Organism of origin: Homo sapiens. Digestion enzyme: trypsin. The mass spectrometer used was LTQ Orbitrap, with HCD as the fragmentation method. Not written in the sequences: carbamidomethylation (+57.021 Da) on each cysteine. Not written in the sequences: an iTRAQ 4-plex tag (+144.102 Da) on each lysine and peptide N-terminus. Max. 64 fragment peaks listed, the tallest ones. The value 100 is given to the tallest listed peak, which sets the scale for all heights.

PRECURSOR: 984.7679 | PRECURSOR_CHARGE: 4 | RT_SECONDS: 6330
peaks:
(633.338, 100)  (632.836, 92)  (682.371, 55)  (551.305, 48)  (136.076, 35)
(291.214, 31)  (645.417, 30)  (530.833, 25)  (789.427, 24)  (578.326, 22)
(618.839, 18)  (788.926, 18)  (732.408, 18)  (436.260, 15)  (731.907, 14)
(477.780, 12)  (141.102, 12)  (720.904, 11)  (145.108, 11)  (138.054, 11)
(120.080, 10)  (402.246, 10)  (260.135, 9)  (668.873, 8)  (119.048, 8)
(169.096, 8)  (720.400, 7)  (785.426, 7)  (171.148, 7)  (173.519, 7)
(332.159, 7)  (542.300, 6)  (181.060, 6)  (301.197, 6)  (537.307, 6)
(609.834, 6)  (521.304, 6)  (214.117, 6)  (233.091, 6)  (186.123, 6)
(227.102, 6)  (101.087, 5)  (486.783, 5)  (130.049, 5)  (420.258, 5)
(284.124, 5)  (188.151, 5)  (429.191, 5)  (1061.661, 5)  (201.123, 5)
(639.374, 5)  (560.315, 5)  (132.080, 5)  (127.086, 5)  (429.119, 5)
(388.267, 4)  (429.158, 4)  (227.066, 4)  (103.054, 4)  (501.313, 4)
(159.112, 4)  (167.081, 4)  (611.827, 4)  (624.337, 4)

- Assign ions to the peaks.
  {"y(1)": 291.214, "y(2)": 420.258, "y(3)": 521.304, "y(4)": 578.326, "y(7)++": 530.833, "y(10)++": 720.400, "b(1)": 260.135, "b(3)": 645.417, "b(5)++": 436.260, "b(6)++": 486.783, "b(7)++": 551.305, "b(8)++": 632.836, "b(9)++": 682.371, "b(10)++": 731.907, "b(11)++": 788.926, "y(2)-H2O": 402.246, "y(4)-H2O": 560.315, "b(6)-H2O++": 477.780, "b(7)-H2O++": 542.300, "internal VN-CO": 186.123, "internal VN": 214.117, "internal PE": 227.102, "imm. Y": 136.076, "cleaved tag": 145.108, "b(8)++ iso1": 633.338, "y(10)++ iso1": 720.904, "b(10)++ iso1": 732.408, "b(11)++ iso1": 789.427}

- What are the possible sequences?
  1. DLKPETEYVVNVYSVVEDEYSEPLKGTEK (prob. 99%)